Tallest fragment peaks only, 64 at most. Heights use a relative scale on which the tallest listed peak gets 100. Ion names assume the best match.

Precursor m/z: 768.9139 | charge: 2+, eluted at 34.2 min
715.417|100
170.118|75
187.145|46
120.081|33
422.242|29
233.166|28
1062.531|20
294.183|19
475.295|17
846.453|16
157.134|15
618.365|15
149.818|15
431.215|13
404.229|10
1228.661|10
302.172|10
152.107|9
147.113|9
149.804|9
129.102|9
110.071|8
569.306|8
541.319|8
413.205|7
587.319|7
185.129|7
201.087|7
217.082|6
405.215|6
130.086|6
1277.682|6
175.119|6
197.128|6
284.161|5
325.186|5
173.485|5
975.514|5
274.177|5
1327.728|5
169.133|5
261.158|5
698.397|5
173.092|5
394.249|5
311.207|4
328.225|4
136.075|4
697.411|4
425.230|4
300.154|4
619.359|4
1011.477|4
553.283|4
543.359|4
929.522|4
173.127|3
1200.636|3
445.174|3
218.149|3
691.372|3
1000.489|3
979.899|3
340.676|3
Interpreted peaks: y_1 at 147.113; y_2 at 294.183; y_3 at 422.242; y_5 at 618.365; y_6 at 715.417; y_7 at 846.453; y_8 at 975.514; y_9 at 1062.531; b_2 at 261.158; b_3 at 475.295; b_5 at 691.372; y_1-H2O at 129.102; y_1-NH3 at 130.086; y_3-H2O at 404.229; y_3-NH3 at 405.215; y_6-NH3 at 698.397; a_2 at 233.166; internal-PV-CO at 169.133; internal-PV at 197.128; internal-SE at 217.082; internal-K(+86.04)S-CO at 274.177; internal-K(+86.04)S-H2O at 284.161; internal-K(+86.04)S at 302.172; internal-PVQ at 325.186; internal-LK(+86.04) at 328.225; internal-K(+86.04)SE-H2O at 413.205; internal-K(+86.04)SE at 431.215; internal-SEMP at 445.174; immonium F at 120.081
Potential peptides:
1) FLK(+86.04)SEMPPVQFK, 90%
Elemental formula: C73H113N15O19S
Theoretical neutral mass: 1535.8058 Da
Matched intensity: 56%
Residues the ladder does not order: F1-L2, P8-V9

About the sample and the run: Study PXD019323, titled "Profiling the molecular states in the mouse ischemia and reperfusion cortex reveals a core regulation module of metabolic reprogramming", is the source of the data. Source organism: Mus musculus. The protein sample was treated with trypsin for digestion. Recorded with HCD fragmentation (instrument: Q Exactive Plus).